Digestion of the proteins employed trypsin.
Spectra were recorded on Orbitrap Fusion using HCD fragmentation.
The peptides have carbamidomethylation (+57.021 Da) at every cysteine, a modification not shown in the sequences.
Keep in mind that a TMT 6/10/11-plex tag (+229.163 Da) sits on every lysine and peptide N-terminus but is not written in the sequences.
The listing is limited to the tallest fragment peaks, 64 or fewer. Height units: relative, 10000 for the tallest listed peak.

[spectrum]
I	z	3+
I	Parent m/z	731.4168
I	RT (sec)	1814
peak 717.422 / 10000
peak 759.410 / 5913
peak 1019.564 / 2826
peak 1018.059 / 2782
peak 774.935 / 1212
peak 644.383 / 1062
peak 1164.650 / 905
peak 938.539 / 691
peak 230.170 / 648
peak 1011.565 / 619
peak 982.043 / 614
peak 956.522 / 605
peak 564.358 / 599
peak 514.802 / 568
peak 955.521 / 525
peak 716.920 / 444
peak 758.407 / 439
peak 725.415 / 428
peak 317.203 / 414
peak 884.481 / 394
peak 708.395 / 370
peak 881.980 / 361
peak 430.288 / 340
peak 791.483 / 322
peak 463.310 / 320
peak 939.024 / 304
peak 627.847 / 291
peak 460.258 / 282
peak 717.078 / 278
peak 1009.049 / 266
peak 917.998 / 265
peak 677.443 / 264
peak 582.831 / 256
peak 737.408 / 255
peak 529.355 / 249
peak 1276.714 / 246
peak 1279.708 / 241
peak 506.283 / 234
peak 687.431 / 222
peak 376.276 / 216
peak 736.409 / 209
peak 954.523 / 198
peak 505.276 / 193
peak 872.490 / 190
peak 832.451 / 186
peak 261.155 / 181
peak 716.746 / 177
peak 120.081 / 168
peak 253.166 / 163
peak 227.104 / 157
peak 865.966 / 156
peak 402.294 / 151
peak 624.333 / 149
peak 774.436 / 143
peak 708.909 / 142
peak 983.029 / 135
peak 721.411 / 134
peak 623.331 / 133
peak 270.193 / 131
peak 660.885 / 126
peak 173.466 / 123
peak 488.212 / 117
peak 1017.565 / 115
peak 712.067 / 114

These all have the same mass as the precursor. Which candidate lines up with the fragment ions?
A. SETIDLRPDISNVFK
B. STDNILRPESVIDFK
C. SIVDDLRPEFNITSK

Candidate C, SIVDDLRPEFNITSK. Matched b and y ions by option: 3 for A, 4 for B and 21 for C.

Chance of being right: 99%
Explained peaks: 120.081 (imm(F)), 227.104 (internal PE), 230.170 (whole tag), 270.193 (internal LR), 317.203 (b1), 376.276 (y1), 402.294 (a2), 430.288 (b2), 463.310 (y2), 488.212 (internal PEFN), 506.283 (b7-NH3²⁺), 514.802 (b7²⁺), 529.355 (b3), 564.358 (y3), 582.831 (y8²⁺), 627.847 (b9²⁺), 644.383 (b4), 660.885 (y9²⁺), 677.443 (y4), 708.909 (y10-NH3²⁺), 717.422 (y10²⁺), 725.415 (precursor-H2O³⁺), 758.407 (b11²⁺), 759.410 (b5), 774.935 (y11²⁺), 791.483 (y5), 832.451 (y12²⁺), 872.490 (b6), 881.980 (y13²⁺), 1011.565 (b7-NH3), 1164.650 (y8)